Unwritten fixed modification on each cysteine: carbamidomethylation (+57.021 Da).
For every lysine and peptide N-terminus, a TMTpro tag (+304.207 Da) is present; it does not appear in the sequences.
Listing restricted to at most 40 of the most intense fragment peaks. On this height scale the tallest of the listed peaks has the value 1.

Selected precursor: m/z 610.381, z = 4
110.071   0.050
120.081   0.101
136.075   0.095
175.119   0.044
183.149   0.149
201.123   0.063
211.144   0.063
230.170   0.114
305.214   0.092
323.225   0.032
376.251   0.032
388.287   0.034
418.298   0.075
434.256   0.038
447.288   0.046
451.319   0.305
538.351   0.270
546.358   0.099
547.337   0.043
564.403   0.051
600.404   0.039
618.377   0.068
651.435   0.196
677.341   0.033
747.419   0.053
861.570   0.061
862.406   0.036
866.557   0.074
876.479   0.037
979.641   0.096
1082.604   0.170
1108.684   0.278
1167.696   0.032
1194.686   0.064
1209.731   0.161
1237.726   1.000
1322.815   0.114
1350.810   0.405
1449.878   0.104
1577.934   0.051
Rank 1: KELEEIVQPIISK
Est. probability: 99%
Mods: only the fixed ones
Theoretical neutral mass: 2437.4977 Da
Cleavages seen: 10 of 12
Measured neutral mass: 2437.495 Da
Peak labels: y1 (451.319), y2 (538.351), y3 (651.435), y5 (861.570), b2 (866.557), b3 (979.641), b4 (1108.684), b5 (1237.726), b6 (1350.810), b7 (1449.878), b8 (1577.934), a5 (1209.731), a6 (1322.815), internal PI-CO (183.149), internal IS (201.123), internal PI (211.144), intact tag (305.214)

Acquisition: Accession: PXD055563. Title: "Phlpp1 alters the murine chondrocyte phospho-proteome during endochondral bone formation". The sample was prepared from Mus musculus. The sample was digested using trypsin. Instrument for these spectra: Orbitrap Fusion Lumos.